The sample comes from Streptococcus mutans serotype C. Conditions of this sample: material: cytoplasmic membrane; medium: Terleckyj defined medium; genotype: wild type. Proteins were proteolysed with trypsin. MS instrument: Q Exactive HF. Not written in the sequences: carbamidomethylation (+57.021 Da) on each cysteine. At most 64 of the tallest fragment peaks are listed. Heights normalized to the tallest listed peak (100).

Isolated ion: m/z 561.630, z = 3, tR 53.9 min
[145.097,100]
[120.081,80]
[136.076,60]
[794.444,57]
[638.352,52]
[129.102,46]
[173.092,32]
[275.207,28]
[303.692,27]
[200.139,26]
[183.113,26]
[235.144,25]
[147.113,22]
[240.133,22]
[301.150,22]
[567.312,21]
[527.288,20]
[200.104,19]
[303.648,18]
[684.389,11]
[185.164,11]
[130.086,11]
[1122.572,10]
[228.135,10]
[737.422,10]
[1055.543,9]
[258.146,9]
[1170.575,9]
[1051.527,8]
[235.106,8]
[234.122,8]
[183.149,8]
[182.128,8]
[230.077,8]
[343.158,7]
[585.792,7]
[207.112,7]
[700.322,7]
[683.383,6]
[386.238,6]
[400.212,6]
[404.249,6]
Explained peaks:
147.113: y1 +K
275.207: y2 +K
404.249: y3 +E
567.312: y4 +Y
638.352: y5 +A
737.422: y6 +V
794.444: y7 +G
1055.543: y9 +NF
1170.575: y10 +D
585.792: y10++
173.092: b2 +TA
301.150: b3 +Q
129.102: y1-H2O
130.086: y1-NH3
386.238: y3-H2O
145.097: a2
200.104: int(AQ)
200.139: int(QV-CO)
207.112: int(AY-CO)
228.135: int(QV)
230.077: int(DN)
235.106: int(AY)
240.133: int(EK-H2O)
258.146: int(EK)
343.158: int(LDN)
120.081: imm. F
136.076: imm. Y
Suggested sequence: TAQVLDNFGVAYEKK (firm)
Molecular formula: C76H119N19O24
Monoisotopic mass: 1681.8675 Da
Bond coverage: 11 of 14
Protein's organism: Streptococcus mutans
Observed mass: 1681.868 Da